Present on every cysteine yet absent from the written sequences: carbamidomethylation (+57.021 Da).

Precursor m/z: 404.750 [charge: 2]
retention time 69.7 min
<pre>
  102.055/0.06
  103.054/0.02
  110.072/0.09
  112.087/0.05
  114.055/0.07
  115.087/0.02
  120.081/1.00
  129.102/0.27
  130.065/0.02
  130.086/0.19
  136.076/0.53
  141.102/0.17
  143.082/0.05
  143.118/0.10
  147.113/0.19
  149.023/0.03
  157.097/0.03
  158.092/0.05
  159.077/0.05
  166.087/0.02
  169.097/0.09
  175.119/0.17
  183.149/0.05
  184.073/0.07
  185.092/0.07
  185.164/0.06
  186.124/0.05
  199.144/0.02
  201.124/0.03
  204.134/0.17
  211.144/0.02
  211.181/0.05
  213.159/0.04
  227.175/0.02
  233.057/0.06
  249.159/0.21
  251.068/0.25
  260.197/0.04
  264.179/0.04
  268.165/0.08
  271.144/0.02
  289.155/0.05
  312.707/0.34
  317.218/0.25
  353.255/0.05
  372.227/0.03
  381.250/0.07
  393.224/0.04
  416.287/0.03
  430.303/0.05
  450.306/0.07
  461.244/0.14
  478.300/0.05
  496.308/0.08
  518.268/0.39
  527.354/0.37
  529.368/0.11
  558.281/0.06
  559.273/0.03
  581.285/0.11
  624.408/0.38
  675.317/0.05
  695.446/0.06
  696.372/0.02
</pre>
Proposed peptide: [+42.0106]-AAPPIGLK 0.99
Modifications: acetylation on the N-terminus; Source protein: Clathrin heavy chain (D9Q98_003827, A0A9D4YYG0); Protein positions: 2-9; Organism: Chlorella vulgaris; Residues whose order the peaks leave open: none
Explained peaks: {"114.055": "b1+", "129.102": "y1-H2O+", "130.086": "y1-NH3+", "147.113": "y1+", "157.097": "a2+", "185.092": "b2+", "260.197": "y2+", "264.179": "y5++", "268.165": "int(PIG)", "312.707": "y6++", "317.218": "y3+", "381.250": "int(PIGL)", "430.303": "y4+", "478.300": "int(PPIGL)", "527.354": "y5+", "624.408": "y6+", "695.446": "y7+"}

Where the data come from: Derived from Chlorella vulgaris. The protease used was trypsin. Acquisition: HCD on Q Exactive.